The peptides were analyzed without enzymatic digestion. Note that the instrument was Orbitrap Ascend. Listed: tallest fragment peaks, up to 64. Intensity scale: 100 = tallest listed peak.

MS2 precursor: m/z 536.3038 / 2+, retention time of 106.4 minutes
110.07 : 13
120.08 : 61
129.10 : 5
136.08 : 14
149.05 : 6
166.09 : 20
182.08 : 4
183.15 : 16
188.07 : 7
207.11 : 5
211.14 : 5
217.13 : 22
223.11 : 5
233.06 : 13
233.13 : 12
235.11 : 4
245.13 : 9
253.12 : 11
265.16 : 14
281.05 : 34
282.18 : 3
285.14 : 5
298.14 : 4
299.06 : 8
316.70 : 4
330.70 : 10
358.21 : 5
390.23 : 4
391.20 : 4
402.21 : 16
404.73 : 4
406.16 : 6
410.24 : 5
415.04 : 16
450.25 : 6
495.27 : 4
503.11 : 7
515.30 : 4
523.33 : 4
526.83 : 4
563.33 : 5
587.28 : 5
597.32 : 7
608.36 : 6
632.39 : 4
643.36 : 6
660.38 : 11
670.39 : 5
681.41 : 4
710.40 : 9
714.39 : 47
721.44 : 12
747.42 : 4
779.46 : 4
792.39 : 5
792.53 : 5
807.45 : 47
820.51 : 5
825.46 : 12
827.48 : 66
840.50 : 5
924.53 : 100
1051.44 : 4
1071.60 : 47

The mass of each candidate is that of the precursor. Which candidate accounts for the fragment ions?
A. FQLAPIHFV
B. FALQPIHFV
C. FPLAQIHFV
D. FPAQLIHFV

(C)
Matched ions (b and y): 6 for A, 6 for B, 11 for C and 8 for D.

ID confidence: 0.99
Peaks accounted for: imm. H at 110.07, imm. F at 120.08, int PL-CO at 183.15, int PL at 211.14, a(2) at 217.13, b(2) at 245.13, y(2) at 265.16, int PLA at 282.18, int HF at 285.14, b(3) at 358.21, y(3) at 402.21, int PLAQ at 410.24, int AQIH at 450.25, y(4) at 515.30, int PLAQI at 523.33, y(5) at 643.36, int PLAQIH at 660.38, b(6) at 670.39, y(6) at 714.39, a(7) at 779.46, b(7) at 807.45, y(7) at 827.48, y(8) at 924.53, p at 1071.60